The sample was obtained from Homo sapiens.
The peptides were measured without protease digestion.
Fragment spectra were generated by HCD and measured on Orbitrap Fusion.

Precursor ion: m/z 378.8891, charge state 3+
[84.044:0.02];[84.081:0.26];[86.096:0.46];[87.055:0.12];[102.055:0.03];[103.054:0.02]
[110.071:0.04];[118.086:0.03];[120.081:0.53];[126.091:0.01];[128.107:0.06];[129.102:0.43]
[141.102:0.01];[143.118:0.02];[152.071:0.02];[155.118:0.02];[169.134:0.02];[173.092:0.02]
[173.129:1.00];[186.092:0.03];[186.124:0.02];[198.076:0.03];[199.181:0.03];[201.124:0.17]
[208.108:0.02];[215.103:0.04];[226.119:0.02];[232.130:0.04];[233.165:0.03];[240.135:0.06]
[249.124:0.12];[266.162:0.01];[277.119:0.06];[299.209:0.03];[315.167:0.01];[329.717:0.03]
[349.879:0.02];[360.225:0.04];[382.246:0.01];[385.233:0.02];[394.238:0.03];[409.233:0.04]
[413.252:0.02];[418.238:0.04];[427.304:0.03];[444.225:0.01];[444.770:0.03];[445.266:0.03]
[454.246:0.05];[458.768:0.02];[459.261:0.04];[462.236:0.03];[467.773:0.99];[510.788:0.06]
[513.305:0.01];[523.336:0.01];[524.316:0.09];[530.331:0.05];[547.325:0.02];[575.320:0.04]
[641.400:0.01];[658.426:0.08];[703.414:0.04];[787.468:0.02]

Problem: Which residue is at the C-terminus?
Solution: Valine, written V.

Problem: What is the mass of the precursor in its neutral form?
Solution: The calculation (m/z − 1.00728) × 3 returns 1133.645 Da.

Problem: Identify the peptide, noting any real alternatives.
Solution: SLFEKGLKNV
Est. probability: 99%
Not ruled out: none in contention

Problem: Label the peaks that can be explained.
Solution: imm E-H2O (84.044) | imm K-NH3 (84.081) | imm L/I (86.096) | imm N (87.055) | imm E (102.055) | y1+ (118.086) | imm F (120.081) | a2+ (173.129) | KG internal (186.124) | b2+ (201.124) | y2-NH3+ (215.103) | y2+ (232.130) | FE-CO internal (249.124) | FE internal (277.119) | KGL internal (299.209) | EKG internal (315.167) | y6++ (329.717) | y9+++ (349.879) | y3+ (360.225) | y7-H2O++ (385.233) | y7++ (394.238) | GLKN internal (413.252) | KGLK internal (427.304) | y8-H2O++ (458.768) | y8-NH3++ (459.261) | FEKG internal (462.236) | y8++ (467.773) | y5-NH3+ (513.305) | y9++ (524.316) | y5+ (530.331) | y6-NH3+ (641.400) | y6+ (658.426) | y7+ (787.468)